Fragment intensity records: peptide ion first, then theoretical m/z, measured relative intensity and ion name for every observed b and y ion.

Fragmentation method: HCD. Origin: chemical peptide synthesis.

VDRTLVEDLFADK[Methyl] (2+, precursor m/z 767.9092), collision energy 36
161.128 670 y1
215.103 30 b2
276.155 370 y2
347.193 330 y3
371.204 130 b3
464.740 40 b8²⁺
494.261 270 y4
585.336 40 b5
607.345 470 y5
660.862 660 y11²⁺
684.404 80 b6
722.372 110 y6
813.446 120 b7
851.415 170 y7
928.473 1000 b8
950.483 160 y8
1041.557 300 b9
1063.567 130 y9
1164.615 180 y10
1188.626 150 b10
1259.663 80 b11
1374.690 330 b12

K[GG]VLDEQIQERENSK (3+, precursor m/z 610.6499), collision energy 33
147.113 50 y1
234.145 50 y2
342.214 70 b2
348.188 30 y3
455.298 40 b3
477.230 20 y4
566.291 50 y9²⁺
570.325 30 b4
599.309 20 b9²⁺
630.813 190 y10²⁺
633.331 40 y5
688.326 260 y11²⁺
744.868 1000 y12²⁺
762.374 70 y6
794.402 320 y13²⁺
827.426 60 b6
890.433 180 y7
1003.517 90 y8
1131.575 30 y9

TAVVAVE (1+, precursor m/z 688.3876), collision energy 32
148.060 50 y1
173.092 390 b2
247.129 210 y2
272.160 1000 b3
318.166 40 y3
371.229 380 b4
417.234 60 y4
442.266 690 b5
541.334 60 b6

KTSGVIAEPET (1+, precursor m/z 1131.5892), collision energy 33
230.150 60 b2
249.108 30 y2
317.182 90 b3
346.161 270 y3
374.203 20 b4
473.272 380 b5
475.203 10 y4
586.356 430 b6
657.393 360 b7
786.436 1000 b8
883.488 30 b9
1012.531 80 b10

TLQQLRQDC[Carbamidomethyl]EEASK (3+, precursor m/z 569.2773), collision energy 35
147.113 290 y1
215.139 310 b2
234.145 550 y2
305.182 240 y3
434.225 170 y4
561.746 150 y9²⁺
618.288 260 y10²⁺
682.317 470 y11²⁺
723.298 130 y6
746.346 1000 y12²⁺
802.888 220 y13²⁺
838.325 40 y7
966.383 30 y8

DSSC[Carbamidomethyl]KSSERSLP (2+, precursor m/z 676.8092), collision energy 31
116.071 247 y1
203.066 110 b2
450.129 41 b4
452.248 41 y8²⁺
472.288 68 y4
519.219 41 b9²⁺
532.264 192 y9²⁺
562.735 178 b10²⁺
575.780 205 y10²⁺
619.278 1000 b11²⁺
665.256 55 b6
688.362 164 y6
775.394 740 y7
903.489 260 y8
1037.432 110 b9
1063.520 55 y9
1237.548 110 b11

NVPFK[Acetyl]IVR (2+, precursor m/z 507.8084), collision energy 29
175.119 20 y1
214.119 120 b2
387.271 30 y3
401.253 1000 y6²⁺
450.787 10 y7²⁺
557.377 80 y4
704.445 90 y5
801.498 930 y6

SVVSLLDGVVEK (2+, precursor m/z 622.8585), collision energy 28
147.113 50 y1
187.108 760 b2
276.155 50 y2
286.176 200 b3
373.208 80 b4
375.224 120 y3
436.758 30 y8²⁺
474.292 20 y4
486.292 30 b5
529.808 60 y10²⁺
531.314 210 y5
646.341 370 y6
759.425 640 y7
872.509 330 y8
959.541 1000 y9
1058.609 660 y10

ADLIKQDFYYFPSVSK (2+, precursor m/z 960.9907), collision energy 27
147.113 60 y1
234.145 230 y2
300.155 680 b3
333.213 70 y3
413.239 230 b4
420.245 70 y4
517.298 1000 y5
547.779 30 b9²⁺
629.311 80 b10²⁺
664.366 360 y6
669.393 190 b6
702.845 30 b11²⁺
754.875 630 y12²⁺
784.420 160 b7
811.417 270 y13²⁺
827.430 200 y7
867.959 410 y14²⁺
887.938 40 b15²⁺
925.472 50 y15²⁺
931.488 110 b8
990.493 150 y8
1094.552 140 b9
1137.562 220 y9
1252.589 410 y10
1257.615 220 b10
1380.647 620 y11
1404.683 380 b11
1508.742 440 y12
1621.826 40 y13
1687.837 50 b14
1774.869 50 b15